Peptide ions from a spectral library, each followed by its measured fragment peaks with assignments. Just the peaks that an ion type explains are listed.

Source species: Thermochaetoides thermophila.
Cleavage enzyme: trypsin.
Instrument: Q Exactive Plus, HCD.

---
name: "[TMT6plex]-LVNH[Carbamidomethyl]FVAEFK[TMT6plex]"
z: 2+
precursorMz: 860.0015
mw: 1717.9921
mass: [230.170, 376.275, 523.342, 996.579, 851.487, 343.253, 1196.663, 723.426, 1277.681, 897.509, 442.321, 110.071, 869.520, 688.877, 1376.753, 750.444, 822.492, 315.259, 969.557, 120.080, 652.387, 1343.728, 968.581, 850.989, 556.365, 951.538, 1067.616, 639.847, 639.350, 498.796, 1163.641, 582.323, 680.368]
I: [100, 41, 26, 25, 23, 23, 23, 22, 20, 18, 18, 16, 16, 16, 15, 15, 14, 14, 14, 12, 11, 10, 10, 10, 9, 9, 8, 8, 7, 6, 6, 5, 5]
label: ["cleaved tag", "y1", "y2", "b6", "parent-NH3++", "b1", "b8", "y4", "y8", "b5", "b2", "Imm-H", "a5", "y9++", "y9", "b4", "y5", "a1", "y6", "Imm-F", "y3", "b9", "a6", "parent-H2O++", "b3", "y6-H2O", "b7", "y8++ iso1", "y8++", "b6++", "y7", "y7++", "y9-NH3++"]
Certainty: 90%

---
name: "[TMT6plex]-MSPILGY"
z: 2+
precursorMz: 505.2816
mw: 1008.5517
mass: [658.378, 182.081, 448.241, 630.383, 239.102, 136.075, 771.462, 361.210, 743.468, 828.483, 230.170, 430.231, 545.294, 333.215, 171.113, 527.284, 420.246, 352.186, 517.297, 143.118, 640.368]
I: [100, 53, 51, 44, 38, 26, 25, 14, 13, 13, 10, 8, 6, 4, 4, 4, 4, 2, 1, 1, 1]
label: ["b4", "y1", "b2", "a4", "y2", "Imm-Y", "b5", "b1", "a5", "b6", "cleaved tag", "b2-H2O", "b3", "a1", "internal LG", "b3-H2O", "a2", "y3", "a3", "internal LG-CO", "b4-H2O"]
Certainty: 99%

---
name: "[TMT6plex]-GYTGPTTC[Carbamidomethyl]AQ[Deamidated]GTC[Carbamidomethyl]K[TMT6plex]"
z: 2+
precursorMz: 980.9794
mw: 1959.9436
mass: [230.170, 694.374, 971.972, 1410.652, 450.254, 608.323, 551.301, 1054.481, 376.274, 1511.694, 894.452, 1267.574, 1155.528, 823.417, 1353.631, 422.259, 1067.502, 536.306, 287.191, 806.420, 1138.534, 907.470, 523.307, 778.428, 637.353, 1256.572, 1425.646, 1324.602, 1039.506, 1239.585, 879.469, 805.405, 1585.678, 889.461, 1674.751, 668.316, 1110.543, 1392.636, 259.195, 1335.608]
I: [100, 81, 67, 58, 57, 53, 48, 40, 38, 35, 34, 33, 32, 32, 32, 32, 26, 25, 25, 22, 20, 19, 17, 14, 14, 14, 13, 12, 12, 8, 8, 8, 8, 7, 7, 6, 6, 6, 6, 5]
label: ["cleaved tag", "y4", "parent-H2O++", "y11", "b2", "b4", "b3", "y7", "y1", "y12", "y6", "b10", "y8", "y5", "y10", "a2", "b8", "y2", "b1", "b6", "b9", "b7", "a3", "a6", "y3", "y9", "b12", "b11", "a8", "a10", "a7", "y5-H2O", "b13", "b7-H2O", "y13", "y10-H2O++", "a9", "y11-H2O", "a1", "y10-H2O"]
Certainty: 99%